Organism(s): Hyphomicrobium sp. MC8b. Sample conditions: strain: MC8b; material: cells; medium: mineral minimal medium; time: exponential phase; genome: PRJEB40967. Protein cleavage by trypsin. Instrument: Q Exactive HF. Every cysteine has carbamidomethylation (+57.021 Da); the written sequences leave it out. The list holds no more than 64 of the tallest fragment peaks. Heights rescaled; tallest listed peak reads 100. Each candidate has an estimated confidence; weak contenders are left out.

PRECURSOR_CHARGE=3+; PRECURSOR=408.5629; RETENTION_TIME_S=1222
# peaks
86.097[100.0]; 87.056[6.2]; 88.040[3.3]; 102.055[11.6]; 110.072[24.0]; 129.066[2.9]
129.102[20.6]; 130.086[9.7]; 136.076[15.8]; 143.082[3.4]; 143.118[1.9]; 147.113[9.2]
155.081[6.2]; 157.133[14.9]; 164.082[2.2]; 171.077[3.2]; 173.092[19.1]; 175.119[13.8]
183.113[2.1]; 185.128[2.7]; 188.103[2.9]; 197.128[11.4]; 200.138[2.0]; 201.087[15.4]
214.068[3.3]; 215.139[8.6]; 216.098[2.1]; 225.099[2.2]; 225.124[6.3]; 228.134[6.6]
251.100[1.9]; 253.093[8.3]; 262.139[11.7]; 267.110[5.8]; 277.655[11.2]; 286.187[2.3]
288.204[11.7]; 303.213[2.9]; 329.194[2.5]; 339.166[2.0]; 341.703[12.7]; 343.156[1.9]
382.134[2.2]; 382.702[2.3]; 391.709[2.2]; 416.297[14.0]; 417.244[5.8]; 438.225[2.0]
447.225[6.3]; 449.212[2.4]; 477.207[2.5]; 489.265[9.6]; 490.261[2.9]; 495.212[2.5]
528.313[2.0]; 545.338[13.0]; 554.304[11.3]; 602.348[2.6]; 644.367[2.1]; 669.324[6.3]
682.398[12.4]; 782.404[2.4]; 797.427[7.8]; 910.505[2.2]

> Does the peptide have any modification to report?
None to report.

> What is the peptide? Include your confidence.
LAELDHEIRK, probability 99%

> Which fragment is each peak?
immonium L/I: 86.097
immonium D: 88.040
immonium E: 102.055
immonium H: 110.072
y1-H2O: 129.102
y1-NH3: 130.086
y1: 147.113
a2: 157.133
internal-AE-CO: 173.092
b2: 185.128
y3-NH3++: 200.138
internal-AE: 201.087
internal-DH-CO: 225.099
internal-DH: 253.093
internal-HE: 267.110
y2-NH3: 286.187
y2: 303.213
y5++: 341.703
internal-DHE: 382.134
y3: 416.297
y4-NH3: 528.313
y4: 545.338
y5: 682.398
y6: 797.427
y7: 910.505

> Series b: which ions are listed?
b2.

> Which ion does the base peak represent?
It is immonium L/I at m/z 86.097: the immonium ion of leucine or isoleucine.